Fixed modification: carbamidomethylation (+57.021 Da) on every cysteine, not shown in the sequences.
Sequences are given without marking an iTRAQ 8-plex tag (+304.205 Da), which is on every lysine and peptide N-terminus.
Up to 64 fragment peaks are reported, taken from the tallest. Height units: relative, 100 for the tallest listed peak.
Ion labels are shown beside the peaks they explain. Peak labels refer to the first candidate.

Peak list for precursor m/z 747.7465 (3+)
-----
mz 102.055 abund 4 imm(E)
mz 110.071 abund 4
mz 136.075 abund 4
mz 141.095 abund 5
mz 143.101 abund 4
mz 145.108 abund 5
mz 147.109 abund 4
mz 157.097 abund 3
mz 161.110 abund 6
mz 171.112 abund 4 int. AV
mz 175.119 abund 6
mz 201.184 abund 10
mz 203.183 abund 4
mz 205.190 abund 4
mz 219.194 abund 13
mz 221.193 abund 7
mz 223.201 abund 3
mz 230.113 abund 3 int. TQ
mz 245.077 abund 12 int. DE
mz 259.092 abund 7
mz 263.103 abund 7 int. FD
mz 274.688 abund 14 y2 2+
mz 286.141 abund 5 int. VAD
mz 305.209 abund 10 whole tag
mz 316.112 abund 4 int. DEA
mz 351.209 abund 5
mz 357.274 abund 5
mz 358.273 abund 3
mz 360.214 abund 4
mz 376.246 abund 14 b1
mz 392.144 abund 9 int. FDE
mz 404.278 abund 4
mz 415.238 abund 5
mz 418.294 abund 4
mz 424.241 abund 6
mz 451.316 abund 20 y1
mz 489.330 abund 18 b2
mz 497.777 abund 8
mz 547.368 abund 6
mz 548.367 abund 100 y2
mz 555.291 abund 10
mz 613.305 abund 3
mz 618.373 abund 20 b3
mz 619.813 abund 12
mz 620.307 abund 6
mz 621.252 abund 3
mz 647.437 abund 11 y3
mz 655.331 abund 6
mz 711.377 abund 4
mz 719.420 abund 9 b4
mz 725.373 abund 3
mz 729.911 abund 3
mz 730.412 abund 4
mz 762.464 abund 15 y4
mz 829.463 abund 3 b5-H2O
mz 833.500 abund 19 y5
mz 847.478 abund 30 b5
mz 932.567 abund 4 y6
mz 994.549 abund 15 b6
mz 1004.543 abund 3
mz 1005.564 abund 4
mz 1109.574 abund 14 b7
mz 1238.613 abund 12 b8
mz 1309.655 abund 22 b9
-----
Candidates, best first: {"AIETQFDEAVADVPK": "confident, 99%"}
Modifications: only the fixed ones; Theoretical neutral mass: 2240.2150 Da; Organism: Phaeodactylum tricornutum; Precursor neutral mass: 2240.218 Da; Stretches of unproven order: none

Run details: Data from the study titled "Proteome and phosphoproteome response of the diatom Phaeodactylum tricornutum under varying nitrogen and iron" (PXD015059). Source organism: Phaeodactylum tricornutum. Recorded for this sample: material: cells. Digest: trypsin. The data come from LTQ Orbitrap Velos.